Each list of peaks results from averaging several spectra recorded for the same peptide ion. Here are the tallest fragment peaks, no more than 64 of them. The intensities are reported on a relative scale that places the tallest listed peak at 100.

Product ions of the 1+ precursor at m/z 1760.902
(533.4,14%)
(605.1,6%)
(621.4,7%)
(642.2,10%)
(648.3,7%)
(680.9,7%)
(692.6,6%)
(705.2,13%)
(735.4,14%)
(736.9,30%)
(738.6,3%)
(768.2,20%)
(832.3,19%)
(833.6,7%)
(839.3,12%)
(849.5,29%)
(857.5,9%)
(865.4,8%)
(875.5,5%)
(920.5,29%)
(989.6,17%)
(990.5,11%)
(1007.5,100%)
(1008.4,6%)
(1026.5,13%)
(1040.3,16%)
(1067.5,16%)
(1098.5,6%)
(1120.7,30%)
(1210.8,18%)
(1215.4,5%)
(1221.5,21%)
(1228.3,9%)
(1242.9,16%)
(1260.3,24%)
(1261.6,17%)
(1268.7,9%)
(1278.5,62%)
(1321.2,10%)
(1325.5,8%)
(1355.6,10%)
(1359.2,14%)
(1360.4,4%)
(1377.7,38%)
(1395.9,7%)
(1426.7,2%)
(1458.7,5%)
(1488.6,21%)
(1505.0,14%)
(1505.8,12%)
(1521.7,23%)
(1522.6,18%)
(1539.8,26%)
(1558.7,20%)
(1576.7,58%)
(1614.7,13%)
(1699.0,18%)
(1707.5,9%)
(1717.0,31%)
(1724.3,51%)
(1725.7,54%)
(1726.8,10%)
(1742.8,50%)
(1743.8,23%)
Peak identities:
- 533.4: y5+
- 735.4: y7+ +SD
- 849.5: y8+ +N
- 920.5: y9+ +A
- 1007.5: y10+ +S
- 1120.7: y11+ +I
- 1221.5: y12+ +T
- 1278.5: y13+ +G
- 1377.7: y14+ +V
- 1576.7: y16+ +AQ
- 1026.5: b11+
- 1458.7: b15+
- 1614.7: b17+ +VG
- 832.3: y8-NH3+
- 989.6: y10-H2O+
- 1261.6: y13-NH3+
- 1558.7: y16-H2O+
- 1210.8: b13-H2O+
- 1539.8: b16-H2O+
- 1742.8: precursor-H2O+
- 990.5: y10-H2O+ isotope
- 1008.4: y10+ isotope
Likeliest peptide: AIAQVGTISANSDETVGK
Confidence: 99%
PTMs: none; Chemical formula: C73H125N21O29; Calculated monoisotopic mass: 1759.8952 Da; Explained intensity: 51%; Bond coverage: 12 of 17; Protein: Chaperonin GroEL (groEL, P0A6F5); Species: Escherichia coli; Stretches of unproven order: A1-I2, A3-Q4, S12-D13, E14-T15, V16-G17

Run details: The sample analysed here came from Escherichia coli. Precursors were fragmented using CID. Fragment masses are of low resolution, good to about 0.5 m/z.